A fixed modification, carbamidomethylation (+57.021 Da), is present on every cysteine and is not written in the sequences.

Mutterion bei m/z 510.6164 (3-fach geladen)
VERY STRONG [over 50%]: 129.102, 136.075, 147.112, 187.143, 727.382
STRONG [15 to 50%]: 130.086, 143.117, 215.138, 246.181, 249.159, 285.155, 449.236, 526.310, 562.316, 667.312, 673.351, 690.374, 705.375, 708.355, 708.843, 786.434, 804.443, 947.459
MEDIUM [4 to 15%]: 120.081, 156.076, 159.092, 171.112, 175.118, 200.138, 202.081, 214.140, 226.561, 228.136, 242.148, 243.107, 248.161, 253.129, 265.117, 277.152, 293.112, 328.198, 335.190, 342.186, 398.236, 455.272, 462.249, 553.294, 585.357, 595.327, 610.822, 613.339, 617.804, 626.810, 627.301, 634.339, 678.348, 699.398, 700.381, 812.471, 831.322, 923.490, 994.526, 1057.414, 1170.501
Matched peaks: y1-H2O 129.102, y1-NH3 130.086, y1 147.112, y3-H2O 2+ 159.092, b4 2+ 228.136, y2 248.161, y3 335.190, b3 342.186, y4 449.236, b4 455.272, b5 526.310, y5 562.316, b6-H2O 595.327, b6 613.339, y6-NH3 673.351, y6 690.374, b7 727.382, y7-NH3 786.434
Putative IDs:
- ARNIASNIQINSTK	confident, 99%
Formula: C63H112N22O22
Error: -3.1 ppm
Intensity explained: 36%
Backbone bonds with an ion: 11 of 13
Protein match: CRISPR system Cms protein Csm2 (Ferpe_1553, H9UDM7)
Protein positions: 41-54
Species: Fervidobacterium pennivorans
Neutral mass: 1528.827 Da
Likely interfering peptide: IYEEAHSNPELVK, charge 3, m/z 510.26; its peaks: y2 246.181, b2 277.152, y5 585.357, y6 699.398, y8 923.490, y9 994.526, b10 1170.501

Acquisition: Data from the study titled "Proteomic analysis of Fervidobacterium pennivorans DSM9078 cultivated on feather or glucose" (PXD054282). In terms of species, the sample is from Fervidobacterium pennivorans DSM 9078. Sample details: strain: DSM 9078; genome: CP003260. Digestion: trypsin. MS/MS acquired on Orbitrap Exploris 480.